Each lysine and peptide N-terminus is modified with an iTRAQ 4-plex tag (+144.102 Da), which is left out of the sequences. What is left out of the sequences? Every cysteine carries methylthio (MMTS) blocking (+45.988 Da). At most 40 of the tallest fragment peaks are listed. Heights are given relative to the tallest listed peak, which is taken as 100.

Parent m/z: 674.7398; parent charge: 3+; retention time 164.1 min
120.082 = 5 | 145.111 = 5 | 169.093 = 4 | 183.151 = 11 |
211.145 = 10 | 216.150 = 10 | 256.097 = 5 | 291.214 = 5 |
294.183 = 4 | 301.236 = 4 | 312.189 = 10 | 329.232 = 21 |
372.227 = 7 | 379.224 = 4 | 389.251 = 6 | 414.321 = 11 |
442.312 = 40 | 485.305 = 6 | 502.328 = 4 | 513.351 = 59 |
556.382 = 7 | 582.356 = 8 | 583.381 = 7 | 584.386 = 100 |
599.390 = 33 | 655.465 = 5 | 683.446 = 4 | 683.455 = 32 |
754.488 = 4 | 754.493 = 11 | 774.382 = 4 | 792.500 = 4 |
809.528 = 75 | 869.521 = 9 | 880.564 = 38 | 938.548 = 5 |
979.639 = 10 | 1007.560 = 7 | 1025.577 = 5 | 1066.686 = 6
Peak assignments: 389.251 [y3]; 502.328 [y4]; 599.390 [y5]; 809.528 [y7]; 880.564 [y8]; 979.639 [y9]; 216.150 [b1]; 329.232 [b2]; 442.312 [b3]; 513.351 [b4]; 584.386 [b5]; 683.455 [b6]; 754.493 [b7]; 869.521 [b8]; 372.227 [y3-NH3]; 485.305 [y4-NH3]; 582.356 [y5-NH3]; 792.500 [y7-NH3]; 938.548 [b9-H2O]; 1025.577 [b10-H2O]; 301.236 [a2]; 414.321 [a3]; 655.465 [a6]; 183.151 [internal PL-CO]; 211.145 [internal PL]; 294.183 [internal PIT-H2O]; 312.189 [internal PIT]; 145.111 [intact tag]
Peptide: ALLAAVADSSVAPLPITLR
How sure: confident
Lower-ranked matches: none in contention
Modifications: only the fixed ones
Molecular formula: C89[13C]3H160N23[15N]O26
Monoisotopic mass: 2021.2007 Da
Error: -1.5 ppm
Matched intensity: 90%
Bond coverage: 14 of 18
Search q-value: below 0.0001
Organism: Acidithiobacillus ferrooxidans
Precursor neutral mass: 2021.198 Da
Residues whose order the peaks leave open: P13-L14, T17-R19

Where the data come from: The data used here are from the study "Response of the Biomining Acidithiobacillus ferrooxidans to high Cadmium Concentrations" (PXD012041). Sample from Acidithiobacillus ferrooxidans ATCC 53993. Conditions of this sample: strain: ATCC 53993; material: cells; itraq mix: control (114), adapted to 100 mM CdSO4 (115), 60 min shock in 75 mM CdSO4 (116). Proteins were subjected to digestion with trypsin. Which instrument? TripleTOF 5600.